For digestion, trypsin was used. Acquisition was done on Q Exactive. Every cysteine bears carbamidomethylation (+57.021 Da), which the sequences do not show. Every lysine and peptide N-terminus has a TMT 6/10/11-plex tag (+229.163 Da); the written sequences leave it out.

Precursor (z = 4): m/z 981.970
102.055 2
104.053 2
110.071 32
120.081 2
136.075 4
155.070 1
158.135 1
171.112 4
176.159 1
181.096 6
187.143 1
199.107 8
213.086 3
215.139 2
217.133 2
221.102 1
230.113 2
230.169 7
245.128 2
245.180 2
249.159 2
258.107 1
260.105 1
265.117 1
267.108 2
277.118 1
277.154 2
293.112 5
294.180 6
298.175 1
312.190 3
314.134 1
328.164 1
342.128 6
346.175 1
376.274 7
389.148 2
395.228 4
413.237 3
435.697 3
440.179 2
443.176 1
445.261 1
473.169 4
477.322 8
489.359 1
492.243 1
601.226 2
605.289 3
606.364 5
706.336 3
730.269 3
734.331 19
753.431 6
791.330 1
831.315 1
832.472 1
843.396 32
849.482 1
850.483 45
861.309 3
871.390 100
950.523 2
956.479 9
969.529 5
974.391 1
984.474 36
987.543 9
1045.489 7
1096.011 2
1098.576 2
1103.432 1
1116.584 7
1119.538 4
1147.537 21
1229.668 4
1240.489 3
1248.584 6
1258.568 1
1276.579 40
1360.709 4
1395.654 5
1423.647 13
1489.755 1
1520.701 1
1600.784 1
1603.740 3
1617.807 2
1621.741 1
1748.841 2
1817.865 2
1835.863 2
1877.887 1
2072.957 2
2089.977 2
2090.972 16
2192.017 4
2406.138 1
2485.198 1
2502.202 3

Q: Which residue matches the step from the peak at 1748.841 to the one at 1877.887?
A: The separation is 129.046, consistent with glutamate (E) at residue mass 129.043.

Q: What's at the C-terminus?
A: Residue: lysine (K).

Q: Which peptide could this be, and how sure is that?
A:
1. NTCEHIYEFPTLTPDEMQEMIEHPFETK (very high)

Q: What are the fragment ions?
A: imm. E 102.06; imm. M 104.05; imm. H 110.07; imm. F 120.08; imm. Y 136.08; internal PT-CO 171.11; internal PT-H2O 181.10; internal TL-CO 187.14; internal PT 199.11; internal PD 213.09; internal TL 215.14; internal FP-CO 217.13; internal QE-CO 230.11; cleaved tag 230.17; internal FP 245.13; internal IY-CO 249.16; internal QE 258.11; internal MQ 260.11; internal YE-CO 265.12; internal EH 267.11; internal EF 277.12; internal IY 277.15; internal YE 293.11; internal PTL-H2O 294.18; internal PTL 312.19; internal TPD 314.13; internal FPT-H2O 328.16; internal PDE 342.13; internal FPT 346.18; y1 376.27; internal EMQ 389.15; internal PTLT 413.24; internal YEF 440.18; internal TPDE 443.18; b2 445.26; internal PDEM 473.17; y2 477.32; internal PDEMQ 601.23; b3 605.29; y3 606.36; a4 706.34; internal PDEMQE 730.27; b4 734.33; y4 753.43; y5-H2O 832.47; a5 843.40; y5 850.48; b5 871.39; a6 956.48; y6-H2O 969.53; b6 984.47; y6 987.54; y15++ 1045.49; y16++ 1096.01; y7-H2O 1098.58; y7 1116.58; a7 1119.54; b7 1147.54; y8 1229.67; a8 1248.58; b8-H2O 1258.57; b8 1276.58; y9 1360.71; a9 1395.65; b9 1423.65; y10 1489.76; b10 1520.70; y11-NH3 1600.78; b11-H2O 1603.74; y11 1617.81; b11 1621.74; y12 1748.84; b13-H2O 1817.87; b13 1835.86; y13 1877.89; y15-NH3 2072.96; y15 2089.98; y19 2502.20

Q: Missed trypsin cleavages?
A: No missed cleavages.

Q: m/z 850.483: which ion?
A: Ion y5 is the peak at m/z 850.483: the last 5 residues (PFETK), charge 1+.

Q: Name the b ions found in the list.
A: b2, b3, b4, b5, b6, b7, b8, b9, b10, b11 and b13.

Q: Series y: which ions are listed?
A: y1, y2, y3, y4, y5, y6, y7, y8, y9, y10, y11, y12, y13, y15, y16 and y19.